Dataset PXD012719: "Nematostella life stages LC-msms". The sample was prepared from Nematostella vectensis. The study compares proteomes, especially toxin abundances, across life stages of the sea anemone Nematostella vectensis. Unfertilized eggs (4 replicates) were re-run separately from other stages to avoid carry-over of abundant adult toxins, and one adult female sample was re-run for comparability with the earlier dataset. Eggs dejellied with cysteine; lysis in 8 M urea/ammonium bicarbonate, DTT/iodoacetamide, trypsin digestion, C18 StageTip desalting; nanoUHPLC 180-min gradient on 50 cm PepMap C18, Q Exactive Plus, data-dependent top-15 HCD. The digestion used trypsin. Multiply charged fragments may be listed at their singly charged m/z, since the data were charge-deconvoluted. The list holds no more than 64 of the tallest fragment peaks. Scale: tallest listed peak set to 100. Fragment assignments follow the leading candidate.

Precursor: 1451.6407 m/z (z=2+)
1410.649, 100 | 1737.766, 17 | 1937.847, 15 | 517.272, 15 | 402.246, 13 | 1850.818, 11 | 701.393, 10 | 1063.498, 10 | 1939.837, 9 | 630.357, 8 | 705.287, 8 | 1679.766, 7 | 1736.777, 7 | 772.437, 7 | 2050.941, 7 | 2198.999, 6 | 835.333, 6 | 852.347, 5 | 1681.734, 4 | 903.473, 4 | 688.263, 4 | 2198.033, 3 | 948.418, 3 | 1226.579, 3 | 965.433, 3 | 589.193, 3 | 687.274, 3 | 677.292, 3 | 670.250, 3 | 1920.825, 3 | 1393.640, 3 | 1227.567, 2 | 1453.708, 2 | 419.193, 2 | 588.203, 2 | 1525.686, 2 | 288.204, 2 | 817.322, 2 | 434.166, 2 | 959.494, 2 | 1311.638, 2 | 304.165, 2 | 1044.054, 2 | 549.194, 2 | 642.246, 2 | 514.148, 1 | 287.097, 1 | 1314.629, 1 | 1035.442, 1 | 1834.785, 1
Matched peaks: 288.20 = y(2) +IR; 402.25 = y(3) +N; 517.27 = y(4) +D; 630.36 = y(5) +I; 701.39 = y(6) +A; 772.44 = y(7) +A; 903.47 = y(8) +M; 1063.50 = y(9) +C[Carbamidomethyl]; 1226.58 = y(10) +Y; 1410.65 = y(12) +PS; 1525.69 = y(13) +D; 1679.77 = y(15) +PG; 1736.78 = y(16) +G; 1850.82 = y(17) +N; 1937.85 = y(18) +S; 2050.94 = y(19) +L; 287.10 = b(3) +NGD; 434.17 = b(4) +F; 549.19 = b(5) +D; 705.29 = b(7) +GV; 852.35 = b(8) +F; 965.43 = b(9) +L; 1393.64 = y(12)-NH3; 1920.83 = y(18)-NH3; 588.20 = b(6)-H2O; 589.19 = b(6)-NH3; 687.27 = b(7)-H2O; 688.26 = b(7)-NH3; 835.33 = b(8)-NH3; 948.42 = b(9)-NH3; 1035.44 = b(10)-NH3; 677.29 = a(7); 304.17 = int(GVF); 419.19 = int(FDGV)
Interpretation: NGDFDGVFLSNGPGDPSYC[Carbamidomethyl]MAAIDNIR, probability 0.99
Precursor error: -1.0 ppm
Intensity explained: 82%
Bonds covered: 20 of 26
Protein: Multifunctional protein CAD (NEMVEDRAFT_v1g189113, A7SF31)